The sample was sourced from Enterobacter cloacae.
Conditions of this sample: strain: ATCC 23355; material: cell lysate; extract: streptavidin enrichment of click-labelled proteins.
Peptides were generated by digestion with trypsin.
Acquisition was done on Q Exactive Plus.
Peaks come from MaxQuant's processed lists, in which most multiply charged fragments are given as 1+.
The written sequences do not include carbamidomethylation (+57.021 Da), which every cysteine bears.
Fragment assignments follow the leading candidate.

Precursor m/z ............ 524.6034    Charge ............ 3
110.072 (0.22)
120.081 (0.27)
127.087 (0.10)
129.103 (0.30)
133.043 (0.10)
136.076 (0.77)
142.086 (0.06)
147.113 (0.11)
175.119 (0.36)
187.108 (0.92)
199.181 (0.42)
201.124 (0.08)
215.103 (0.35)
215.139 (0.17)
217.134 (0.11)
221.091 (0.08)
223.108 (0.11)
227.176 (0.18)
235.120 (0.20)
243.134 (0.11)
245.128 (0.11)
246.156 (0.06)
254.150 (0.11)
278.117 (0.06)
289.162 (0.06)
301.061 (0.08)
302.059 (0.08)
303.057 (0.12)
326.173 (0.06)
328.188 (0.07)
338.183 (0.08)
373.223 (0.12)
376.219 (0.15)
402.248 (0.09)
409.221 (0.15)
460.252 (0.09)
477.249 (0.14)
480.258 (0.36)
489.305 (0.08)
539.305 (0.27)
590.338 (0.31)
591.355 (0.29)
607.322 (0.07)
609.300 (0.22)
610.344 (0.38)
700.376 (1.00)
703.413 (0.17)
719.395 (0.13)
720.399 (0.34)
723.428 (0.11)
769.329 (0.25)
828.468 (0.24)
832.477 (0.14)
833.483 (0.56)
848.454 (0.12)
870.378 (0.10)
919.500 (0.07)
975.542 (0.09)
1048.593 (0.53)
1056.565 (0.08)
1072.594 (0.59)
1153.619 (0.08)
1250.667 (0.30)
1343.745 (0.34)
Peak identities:
175.12	y1+ +R
460.25	y4+ +GLD
607.32	y5+ +F
848.45	y8+ +GLA
919.50	y9+ +A
1056.57	y10+ +H
1153.62	y11+ +P
1250.67	y12+ +P
221.09	b2+ +YG
110.07	immonium H
120.08	immonium F
136.08	immonium Y
Proposed peptide: YGTPPHAGLAFGLDR
Certainty: 0.98
PTMs: none; Molecular formula: C72H106N20O20; Error: -0.5 ppm; Cleavages seen: 9 of 14; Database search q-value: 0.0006